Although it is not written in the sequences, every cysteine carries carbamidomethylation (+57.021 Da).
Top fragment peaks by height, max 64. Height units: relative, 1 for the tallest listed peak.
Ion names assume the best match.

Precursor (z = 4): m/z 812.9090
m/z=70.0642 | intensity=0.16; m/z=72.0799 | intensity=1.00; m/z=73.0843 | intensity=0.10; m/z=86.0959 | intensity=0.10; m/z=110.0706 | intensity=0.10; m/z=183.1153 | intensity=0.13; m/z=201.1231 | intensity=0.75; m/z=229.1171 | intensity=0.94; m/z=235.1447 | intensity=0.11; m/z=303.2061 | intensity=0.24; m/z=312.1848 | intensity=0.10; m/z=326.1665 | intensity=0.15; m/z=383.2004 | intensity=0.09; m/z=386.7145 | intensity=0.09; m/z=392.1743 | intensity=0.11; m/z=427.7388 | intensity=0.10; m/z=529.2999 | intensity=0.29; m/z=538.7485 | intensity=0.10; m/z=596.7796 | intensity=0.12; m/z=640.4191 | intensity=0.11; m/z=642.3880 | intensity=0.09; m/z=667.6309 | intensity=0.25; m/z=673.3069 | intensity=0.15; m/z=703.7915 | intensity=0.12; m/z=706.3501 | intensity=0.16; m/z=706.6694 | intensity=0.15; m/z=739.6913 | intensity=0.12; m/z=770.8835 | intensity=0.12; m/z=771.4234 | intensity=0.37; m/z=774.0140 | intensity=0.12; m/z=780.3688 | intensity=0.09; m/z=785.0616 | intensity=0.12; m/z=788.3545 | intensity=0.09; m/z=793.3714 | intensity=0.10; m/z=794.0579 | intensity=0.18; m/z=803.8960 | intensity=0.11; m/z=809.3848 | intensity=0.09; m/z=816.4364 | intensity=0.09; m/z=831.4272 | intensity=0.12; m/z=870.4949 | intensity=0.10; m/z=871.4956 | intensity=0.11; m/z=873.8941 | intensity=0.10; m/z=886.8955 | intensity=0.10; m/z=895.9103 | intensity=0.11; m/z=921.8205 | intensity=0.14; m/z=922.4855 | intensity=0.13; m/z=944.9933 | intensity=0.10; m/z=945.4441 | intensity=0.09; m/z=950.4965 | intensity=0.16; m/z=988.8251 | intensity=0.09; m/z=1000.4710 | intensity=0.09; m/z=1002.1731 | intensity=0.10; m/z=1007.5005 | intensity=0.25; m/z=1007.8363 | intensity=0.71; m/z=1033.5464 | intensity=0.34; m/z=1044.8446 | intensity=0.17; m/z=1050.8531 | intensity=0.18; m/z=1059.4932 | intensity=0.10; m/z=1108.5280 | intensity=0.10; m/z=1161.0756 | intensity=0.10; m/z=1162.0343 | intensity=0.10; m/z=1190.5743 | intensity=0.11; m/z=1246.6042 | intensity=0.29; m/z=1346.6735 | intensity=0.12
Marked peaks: y(3) +VGK (303.2061), y(5) +PE (529.2999), y(6) +L (642.3880), y(7) +E (771.4234), y(8) +V (870.4949), y(9) +Y (1033.5464), y(21) 2+ (1161.0756), y(27) 3+ (950.4965), y(29) 3+ +GN (1007.5005), b(2) +VE (229.1171), b(20) 3+ (673.3069), b(22) 2+ +VV (1108.5280), b(20)-H2O 2+ (1000.4710), a(2) (201.1231), imm. P (70.0642), imm. V (72.0799), imm. L/I (86.0959), imm. H (110.0706), imm. V M+1 (73.0843), y(29) 3+ M+1 (1007.8363)
Suggested sequence: VEGNSATVGITDHAQDHLGDVVYVELPEVGK
Certainty: probable
Alternative assignments: none in contention
Molecular formula: C141H222N38O50
Mass error: +2.2 ppm
Intensity explained: 53%
Backbone bonds with an ion: 10 of 30
Source protein: Glycine cleavage system H protein (L484_009633, W9RF35)
Stretches of unproven order: V1-E2, G3-N4, S5-I10, T11-D20, P27-E28, V29-K31

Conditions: Sampled organism(s): Morus alba. Conditions of this sample: material: suspension culture cells; extract: total protein, phenol extraction, tryptic digest. Peptides were produced with trypsin as the protease. Mass spectrometer: 6550 iFunnel Q-TOF LC/MS. Fragmentation method: CID.